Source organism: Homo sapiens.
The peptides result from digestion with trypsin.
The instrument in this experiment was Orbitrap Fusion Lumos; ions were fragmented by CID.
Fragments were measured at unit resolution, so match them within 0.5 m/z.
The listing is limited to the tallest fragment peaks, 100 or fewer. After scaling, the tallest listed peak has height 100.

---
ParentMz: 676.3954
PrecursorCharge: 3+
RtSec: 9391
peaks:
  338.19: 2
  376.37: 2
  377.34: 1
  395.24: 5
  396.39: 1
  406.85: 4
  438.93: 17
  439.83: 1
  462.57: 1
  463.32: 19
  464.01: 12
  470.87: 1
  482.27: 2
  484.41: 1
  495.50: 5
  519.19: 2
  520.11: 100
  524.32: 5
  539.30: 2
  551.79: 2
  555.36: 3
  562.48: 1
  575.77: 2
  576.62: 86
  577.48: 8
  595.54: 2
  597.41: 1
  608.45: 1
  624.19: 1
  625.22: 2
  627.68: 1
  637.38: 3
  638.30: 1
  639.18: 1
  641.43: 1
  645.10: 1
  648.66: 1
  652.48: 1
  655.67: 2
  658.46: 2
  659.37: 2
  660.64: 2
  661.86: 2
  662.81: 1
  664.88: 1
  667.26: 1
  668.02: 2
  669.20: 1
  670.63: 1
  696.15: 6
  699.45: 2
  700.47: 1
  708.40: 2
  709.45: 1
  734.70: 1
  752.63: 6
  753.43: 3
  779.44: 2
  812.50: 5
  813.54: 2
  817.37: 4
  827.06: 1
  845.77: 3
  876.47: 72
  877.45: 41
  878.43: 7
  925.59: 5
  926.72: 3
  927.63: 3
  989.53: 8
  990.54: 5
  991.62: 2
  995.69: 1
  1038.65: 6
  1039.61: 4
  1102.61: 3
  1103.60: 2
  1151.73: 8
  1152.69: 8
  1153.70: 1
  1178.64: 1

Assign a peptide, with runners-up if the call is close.
(+229.16)-DPLSGLLLLPAALEGYR (prob. 99%)

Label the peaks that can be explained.
y3	395.24
y4	524.32
y5	637.38
y6	708.40
y8	876.47
y8^2	438.93
y9	989.53
y9^2	495.50
y10	1102.61
b3	555.36
b6	812.50
b7	925.59
b7^2	463.32
b8	1038.65
b8^2	520.11
b9	1151.73
b9^2	576.62
b11^2	660.64
b12^2	696.15
b13^2	752.63
y3+i	396.39
y5+i	638.30
y6+i	709.45
b6+i	813.54
y8+i	877.45
b7+i	926.72
y9+i	990.54
b8+i	1039.61
y10+i	1103.60
b9+i	1152.69

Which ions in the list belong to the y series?
y3, y4, y5, y6, y8, y9 and y10.

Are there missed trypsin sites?
The peptide contains none.

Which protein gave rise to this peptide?
Envoplakin (EVPL, Q92817), residues 2003 to 2019.